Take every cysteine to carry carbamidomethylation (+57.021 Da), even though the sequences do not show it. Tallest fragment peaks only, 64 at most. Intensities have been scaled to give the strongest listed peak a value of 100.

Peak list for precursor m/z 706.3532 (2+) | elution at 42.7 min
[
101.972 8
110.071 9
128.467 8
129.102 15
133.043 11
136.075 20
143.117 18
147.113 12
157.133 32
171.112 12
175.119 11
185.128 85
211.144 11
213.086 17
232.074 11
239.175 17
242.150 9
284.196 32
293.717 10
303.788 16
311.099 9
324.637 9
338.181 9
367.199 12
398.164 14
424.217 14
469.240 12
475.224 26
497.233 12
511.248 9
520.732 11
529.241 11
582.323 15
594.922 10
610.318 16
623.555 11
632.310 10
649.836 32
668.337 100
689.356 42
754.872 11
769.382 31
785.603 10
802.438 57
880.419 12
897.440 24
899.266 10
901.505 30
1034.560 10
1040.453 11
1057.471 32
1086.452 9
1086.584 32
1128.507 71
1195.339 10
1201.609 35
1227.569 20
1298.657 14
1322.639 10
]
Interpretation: LAVACQTPFGGYK
ID confidence: secure
Calculated monoisotopic mass: 1410.6966 Da
Precursor error: -3.3 ppm
Share of listed intensity explained: 51%
Residues the ladder does not order: L1-A2, P8-F9, G11-Y12
Peak identities: 129.10: y1-H2O, 133.04: C(cam) immonium, 136.08: Y immonium, 143.12: int. AV-CO, 147.11: y1, 157.13: a2, 171.11: int. AV, 185.13: b2, 232.07: int. AC, 242.15: int. AVA, 284.20: b3, 367.20: y3, 424.22: y4, 520.73: y9-NH3 2+, 529.24: y9 2+, 668.34: y6, 769.38: y7, 880.42: y8-NH3, 897.44: y8, 1040.45: y9-NH3, 1057.47: y9, 1128.51: y10, 1227.57: y11

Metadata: Source species: Actinia fragacea. Sample details: extract: SDT buffer protein extract, trypsin digest. The sample was digested using trypsin. The spectra come from Q Exactive HF, and fragmentation was by HCD.